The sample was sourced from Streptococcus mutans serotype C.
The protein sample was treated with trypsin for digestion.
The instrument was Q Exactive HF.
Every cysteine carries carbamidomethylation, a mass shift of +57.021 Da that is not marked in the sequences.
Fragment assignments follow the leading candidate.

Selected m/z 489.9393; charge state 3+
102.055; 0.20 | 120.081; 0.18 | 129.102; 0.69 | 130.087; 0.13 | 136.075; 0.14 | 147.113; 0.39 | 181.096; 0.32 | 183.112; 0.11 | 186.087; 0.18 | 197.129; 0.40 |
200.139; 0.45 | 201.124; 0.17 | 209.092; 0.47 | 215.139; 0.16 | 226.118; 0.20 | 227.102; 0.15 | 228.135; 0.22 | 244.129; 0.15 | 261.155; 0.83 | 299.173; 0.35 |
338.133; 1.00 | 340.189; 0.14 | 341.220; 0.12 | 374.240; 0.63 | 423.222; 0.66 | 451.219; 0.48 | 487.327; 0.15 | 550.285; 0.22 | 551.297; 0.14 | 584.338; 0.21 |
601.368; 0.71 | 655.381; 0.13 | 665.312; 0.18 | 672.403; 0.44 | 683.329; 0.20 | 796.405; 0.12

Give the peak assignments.
a1 at 102.055 | y1-H2O at 129.102 | y1-NH3 at 130.087 | y1 at 147.113 | AN internal at 186.087 | NL-CO internal at 200.139 | b2-H2O at 209.092 | b2 at 227.102 | NL internal at 228.135 | y2-NH3 at 244.129 | y2 at 261.155 | LAN internal at 299.173 | b3-H2O at 338.133 | PEI internal at 340.189 | NLL internal at 341.220 | y3 at 374.240 | b4-H2O at 451.219 | y4 at 487.327 | b5-H2O at 550.285 | y5-NH3 at 584.338 | y5 at 601.368 | y6-NH3 at 655.381 | b6-H2O at 665.312 | y6 at 672.403 | b6 at 683.329 | b7 at 796.405

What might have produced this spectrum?
EPEIVDLANLLNK
Conf.: 99%